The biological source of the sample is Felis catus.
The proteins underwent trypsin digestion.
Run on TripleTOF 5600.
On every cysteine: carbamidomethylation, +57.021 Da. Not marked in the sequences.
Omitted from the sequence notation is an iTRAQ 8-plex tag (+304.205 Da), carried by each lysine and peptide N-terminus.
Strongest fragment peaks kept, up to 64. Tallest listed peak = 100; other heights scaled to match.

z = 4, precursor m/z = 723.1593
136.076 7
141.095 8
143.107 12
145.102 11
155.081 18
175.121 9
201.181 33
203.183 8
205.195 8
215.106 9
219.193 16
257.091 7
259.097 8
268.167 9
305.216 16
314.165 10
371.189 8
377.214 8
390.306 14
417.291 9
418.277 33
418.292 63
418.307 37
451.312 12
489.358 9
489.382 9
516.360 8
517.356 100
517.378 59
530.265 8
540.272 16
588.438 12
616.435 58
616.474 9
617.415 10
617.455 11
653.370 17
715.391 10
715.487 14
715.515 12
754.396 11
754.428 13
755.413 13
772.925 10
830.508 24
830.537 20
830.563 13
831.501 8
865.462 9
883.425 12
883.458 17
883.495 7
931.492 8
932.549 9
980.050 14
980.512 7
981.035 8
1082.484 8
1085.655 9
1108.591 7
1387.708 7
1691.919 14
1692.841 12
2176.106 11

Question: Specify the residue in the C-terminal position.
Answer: Arginine [R].

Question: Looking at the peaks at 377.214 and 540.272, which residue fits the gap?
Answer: A gap of 163.058 fits tyrosine (Y), residue mass 163.063.

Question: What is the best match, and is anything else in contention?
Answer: LVVVDTPGLFDNKETLYTTR [confident, 99%]

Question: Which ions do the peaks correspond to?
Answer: 136.076 immonium Y | 155.081 int. PG | 175.121 y1+ | 268.167 int. PGL | 305.216 intact tag | 377.214 y3+ | 390.306 a1+ | 418.292 b1+ | 517.356 b2+ | 530.265 int. PGLFD | 540.272 y4+ | 588.438 a3+ | 616.435 b3+ | 653.370 y5+ | 715.391 y9++ | 715.515 b4+ | 754.396 y6+ | 772.925 y10++ | 830.537 b5+ | 883.458 y7+ | 931.492 y13++ | 1085.655 b8+ | 1691.919 y11+

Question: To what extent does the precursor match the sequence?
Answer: The m/z calculates to 723.1600, so the error is -1.0 ppm.

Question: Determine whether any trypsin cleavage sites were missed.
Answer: Missed cleavage count: 1; located after K13.